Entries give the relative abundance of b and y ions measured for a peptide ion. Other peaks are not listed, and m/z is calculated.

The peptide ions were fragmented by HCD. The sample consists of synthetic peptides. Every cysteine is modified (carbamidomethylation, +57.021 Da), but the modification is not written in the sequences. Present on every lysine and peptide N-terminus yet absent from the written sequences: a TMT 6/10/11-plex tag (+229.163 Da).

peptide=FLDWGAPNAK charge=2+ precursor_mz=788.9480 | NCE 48
-----
376.276|290 y1
377.239|789 b1
447.313|230 y2
490.323|210 b2
561.356|100 y3
605.350|999 b3
658.409|390 y4
729.446|50 y5
786.467|60 y6
791.429|70 b4
848.450|210 b5
919.488|40 b6
972.546|20 y7
-----

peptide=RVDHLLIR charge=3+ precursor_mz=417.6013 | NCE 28
-----
175.119|130 y1
193.639|30 b1²⁺
300.687|999 b3²⁺
326.219|10 y5²⁺
369.216|30 b4²⁺
401.287|50 y3
425.758|60 b5²⁺
482.301|100 b6²⁺
514.371|40 y4
538.843|40 b7²⁺
651.430|270 y5
-----

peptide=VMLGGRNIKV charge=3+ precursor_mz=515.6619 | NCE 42
-----
118.086|50 y1
329.239|789 b1
422.257|370 b6²⁺
429.790|30 y5²⁺
458.301|30 y6²⁺
460.279|889 b2
475.344|999 y2
479.279|130 b7²⁺
486.811|110 y7²⁺
535.821|30 b8²⁺
543.353|150 y8²⁺
573.363|390 b3
588.428|240 y3
608.873|490 y9²⁺
630.385|280 b4
687.406|330 b5
702.471|280 y4
843.507|20 b6
972.615|40 y7
1070.634|40 b8
1085.699|30 y8
-----

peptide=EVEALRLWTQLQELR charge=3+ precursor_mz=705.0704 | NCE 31
-----
175.119|200 y1
288.203|599 y2
763.944|200 y12²⁺
848.983|200 b12²⁺
913.504|999 b13²⁺
-----

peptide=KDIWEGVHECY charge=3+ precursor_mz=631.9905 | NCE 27
-----
182.081|108 y1
294.218|27 b1²⁺
342.112|500 y2
351.731|418 b2²⁺
408.273|94 b3²⁺
471.154|108 y3
501.313|54 b4²⁺
565.834|175 b5²⁺
594.345|337 b6²⁺
608.213|189 y4
643.879|999 b7²⁺
712.409|675 b8²⁺
764.303|40 y6
776.930|607 b9²⁺
1079.425|27 y8
1192.509|40 y9
1286.751|54 b7
-----

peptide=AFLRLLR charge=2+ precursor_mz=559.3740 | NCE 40
-----
175.119|999 y1
288.203|100 y2
301.207|350 b1
359.234|390 b4²⁺
401.287|150 y3
415.776|90 b5²⁺
448.276|500 b2
472.318|100 b6²⁺
557.388|40 y4
561.360|290 b3
670.472|40 y5
717.461|160 b4
817.541|60 y6
830.545|110 b5
-----

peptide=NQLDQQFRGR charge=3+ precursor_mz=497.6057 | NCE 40
-----
175.119|500 y1
194.624|10 y3²⁺
232.140|360 y2
268.159|50 y4²⁺
332.188|50 y5²⁺
344.213|589 b1
396.217|969 y6²⁺
453.731|80 y7²⁺
472.272|999 b2
510.273|60 y8²⁺
535.310|50 y4
574.302|60 y9²⁺
585.356|260 b3
630.338|90 b8²⁺
663.369|50 y5
700.383|789 b4
791.427|100 y6
828.441|90 b5
906.454|60 y7
956.500|40 b6
1019.538|20 y8
1103.568|20 b7
1147.597|10 y9
-----

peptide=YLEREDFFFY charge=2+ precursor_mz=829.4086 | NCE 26
-----
182.081|40 y1
329.150|160 y2
393.234|80 b1
460.756|60 b5²⁺
506.318|30 b2
518.269|819 b6²⁺
591.803|110 b7²⁺
635.360|60 b3
665.337|500 b8²⁺
738.872|999 b9²⁺
1023.457|70 y7
1035.531|120 b6
1152.500|40 y8
1182.599|70 b7
1265.584|130 y9
1329.668|190 b8
-----

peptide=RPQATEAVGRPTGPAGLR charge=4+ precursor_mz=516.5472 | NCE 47
-----
175.119|729 y1
193.639|80 b1²⁺
242.166|30 b2²⁺
257.161|60 y5²⁺
288.203|30 y2
306.195|80 b3²⁺
341.714|40 b4²⁺
345.224|80 y3
384.722|50 y8²⁺
386.271|130 b1
392.237|120 b5²⁺
416.262|130 y4
432.584|40 b10³⁺
456.759|999 b6²⁺
462.772|20 y9²⁺
483.324|400 b2
491.283|110 y10²⁺
492.277|759 b7²⁺
513.314|220 y5
517.625|160 b13³⁺
540.817|100 y11²⁺
541.811|210 b8²⁺
549.976|50 b14³⁺
570.336|529 y6
573.655|40 b15³⁺
576.336|280 y12²⁺
592.662|90 b16³⁺
611.383|30 b3
640.857|210 y13²⁺
648.373|50 b10²⁺
671.383|230 y7
691.381|100 y14²⁺
726.900|60 y15²⁺
768.436|719 y8
790.929|30 y16²⁺
839.455|50 y17²⁺
912.510|150 b6
983.547|140 b7
1139.637|30 b9
-----

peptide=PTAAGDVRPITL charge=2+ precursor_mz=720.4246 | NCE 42
-----
132.102|20 y1
233.150|120 y2
327.223|10 b1
428.271|160 b2
443.286|130 y4
499.308|250 b3
547.811|10 b9²⁺
570.345|140 b4
599.388|50 y5
604.353|20 b10²⁺
627.366|100 b5
654.877|10 b11²⁺
698.456|999 y6
742.393|819 b6
813.483|30 y7
841.462|80 b7
870.504|20 y8
941.541|40 y9
1012.579|40 y10
1113.626|30 y11
-----

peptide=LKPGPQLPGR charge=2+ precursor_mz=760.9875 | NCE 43
-----
175.119|450 y1
232.140|30 y2
329.193|669 y3
343.254|490 b1
442.277|160 y4
476.323|40 b5²⁺
540.352|979 b6²⁺
589.864|150 y9²⁺
596.895|140 b7²⁺
667.389|140 y6
700.512|739 b2
724.410|130 y7
821.463|999 y8
854.586|120 b4
1079.698|150 b6
1178.721|130 y9
1192.782|80 b7
-----

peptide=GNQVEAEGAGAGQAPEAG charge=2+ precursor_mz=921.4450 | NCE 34
-----
276.119|60 y3
373.172|999 y4
444.209|210 y5
529.293|110 b3
628.362|200 b4
757.404|330 b5
828.441|260 b6
957.484|380 b7
1014.505|150 b8
1085.542|350 b9
1142.564|170 b10
1213.601|170 b11
1270.623|130 b12
1398.681|360 b13
1469.718|330 b14
-----